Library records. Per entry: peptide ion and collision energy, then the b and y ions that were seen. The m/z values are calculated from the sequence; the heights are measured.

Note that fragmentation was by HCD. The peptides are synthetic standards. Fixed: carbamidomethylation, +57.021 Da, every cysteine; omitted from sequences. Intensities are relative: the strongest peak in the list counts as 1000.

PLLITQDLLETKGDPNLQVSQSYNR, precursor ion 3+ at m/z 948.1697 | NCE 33
BEGIN PEAKS
175.119(64) "y1"
211.144(1000) "b2"
289.162(33) "y2"
324.228(853) "b3"
427.212(5) "y7++"
437.312(125) "b4"
452.225(42) "y3"
538.360(36) "b5"
539.257(92) "y4"
653.331(41) "y11++"
667.316(52) "y5"
754.348(294) "y6"
769.427(13) "b14++"
781.445(63) "b7"
803.403(43) "y14++"
853.416(206) "y7"
853.926(62) "y15++"
874.975(6) "b16++"
894.529(29) "b8"
918.448(46) "y16++"
974.990(41) "y17++"
981.475(169) "y8"
1007.614(12) "b9"
1031.532(44) "y18++"
1089.045(47) "y19++"
1094.559(70) "y9"
1136.656(11) "b10"
1153.075(43) "y20++"
1203.598(129) "y21++"
1208.602(30) "y10"
1260.141(63) "y22++"
1305.655(484) "y11"
1316.682(51) "y23++"
1373.224(10) "y24++"
1420.682(34) "y12"
1477.703(160) "y13"
1537.847(22) "b14"
1605.798(36) "y14"
1706.846(44) "y15"
1835.888(23) "y16"
1948.972(9) "y17"
END PEAKS

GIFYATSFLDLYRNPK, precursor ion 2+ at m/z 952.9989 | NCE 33
BEGIN PEAKS
147.113(44) "y1"
171.113(237) "b2"
244.166(350) "y2"
318.181(1000) "b3"
358.208(132) "y3"
481.245(133) "b4"
509.788(10) "y8++"
514.310(219) "y4"
552.282(109) "b5"
583.322(36) "y9++"
626.838(76) "y10++"
653.329(60) "b6"
677.362(446) "y11++"
677.373(446) "y5"
712.880(256) "y12++"
740.361(25) "b7"
790.457(602) "y6"
794.412(312) "y13++"
867.946(410) "y14++"
905.484(419) "y7"
924.488(22) "y15++"
1018.568(450) "y8"
1115.541(14) "b10"
1165.636(408) "y9"
1252.668(578) "y10"
1353.716(744) "y11"
1424.753(614) "y12"
1547.789(42) "b13"
1587.817(254) "y13"
1661.832(105) "b14"
1734.885(71) "y14"
END PEAKS

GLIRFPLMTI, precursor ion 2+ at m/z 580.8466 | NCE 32
BEGIN PEAKS
132.102(254) "y1"
233.150(665) "y2"
342.713(118) "b6++"
364.190(38) "y3"
440.298(130) "b4"
587.366(158) "b5"
684.419(59) "b6"
797.503(801) "b7"
877.496(58) "y7"
928.544(1000) "b8"
1029.591(181) "b9"
END PEAKS

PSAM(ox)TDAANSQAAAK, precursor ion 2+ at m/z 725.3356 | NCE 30
BEGIN PEAKS
147.113(479) "y1"
185.092(408) "b2"
218.150(385) "y2"
256.129(328) "b3"
360.224(319) "y4"
403.165(334) "b4"
619.239(503) "b6"
760.395(398) "y8"
831.432(527) "y9"
946.459(623) "y10"
1047.506(1000) "y11"
1265.579(360) "y13"
END PEAKS

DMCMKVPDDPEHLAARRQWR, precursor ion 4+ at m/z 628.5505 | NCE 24
BEGIN PEAKS
398.564(94) "y9+++"
407.105(83) "b3"
473.929(1000) "y11+++"
512.271(269) "y12+++"
582.964(186) "y14+++"
597.342(48) "y9++"
615.987(131) "y15+++"
658.685(138) "y16+++"
702.366(128) "y17+++"
710.389(80) "y11++"
755.709(185) "y18+++"
765.309(43) "b6"
873.943(83) "y14++"
977.389(34) "b8"
1092.416(91) "b9"
END PEAKS

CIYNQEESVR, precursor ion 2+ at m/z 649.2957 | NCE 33
BEGIN PEAKS
175.119(96) "y1"
274.122(411) "b2"
274.187(28) "y2"
361.219(104) "y3"
374.185(5) "y6++"
431.207(10) "y7++"
437.185(66) "b3"
490.262(116) "y4"
512.738(11) "y8++"
551.228(20) "b4"
619.305(171) "y5"
679.287(13) "b5"
747.363(180) "y6"
808.329(3) "b6"
861.406(393) "y7"
1024.469(1000) "y8"
1137.553(32) "y9"
END PEAKS